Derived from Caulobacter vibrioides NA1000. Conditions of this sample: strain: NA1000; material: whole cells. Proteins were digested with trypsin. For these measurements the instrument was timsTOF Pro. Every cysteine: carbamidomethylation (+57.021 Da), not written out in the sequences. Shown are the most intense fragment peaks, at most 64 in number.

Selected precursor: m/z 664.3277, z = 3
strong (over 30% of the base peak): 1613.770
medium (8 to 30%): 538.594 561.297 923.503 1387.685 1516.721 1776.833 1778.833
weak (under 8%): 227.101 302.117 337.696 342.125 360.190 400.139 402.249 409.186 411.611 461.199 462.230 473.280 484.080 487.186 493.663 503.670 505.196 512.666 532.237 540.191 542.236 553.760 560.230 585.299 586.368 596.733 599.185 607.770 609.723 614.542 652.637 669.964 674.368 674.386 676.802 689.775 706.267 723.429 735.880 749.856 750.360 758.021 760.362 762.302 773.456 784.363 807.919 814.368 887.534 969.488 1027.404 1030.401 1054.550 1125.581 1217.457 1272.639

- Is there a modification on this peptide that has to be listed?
  No, none.

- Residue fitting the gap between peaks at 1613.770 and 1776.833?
  The residue mass of tyrosine (Y) is 163.063, which matches the gap of 163.063.

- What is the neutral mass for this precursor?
  The calculation (m/z − 1.00728) × 3 returns 1989.961 Da.

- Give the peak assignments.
  402.25 -> y4 | 473.28 -> y5 +A | 586.37 -> y6 +L | 723.43 -> y7 +H | 923.50 -> y9 +AE | 1054.55 -> y10 +M | 1125.58 -> y11 +A | 1272.64 -> y12 +F | 1387.69 -> y13 +D | 1516.72 -> y14 +E | 1613.77 -> y15 +P | 538.59 -> y15+++ | 1776.83 -> y16 +Y | 749.86 -> y14-H2O++ | 750.36 -> y14-NH3++ | 360.19 -> b3-H2O | 227.10 -> int. PE | 505.20 -> int. YPED

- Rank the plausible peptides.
  LTYPEDFAMAEHLAGVAR, confident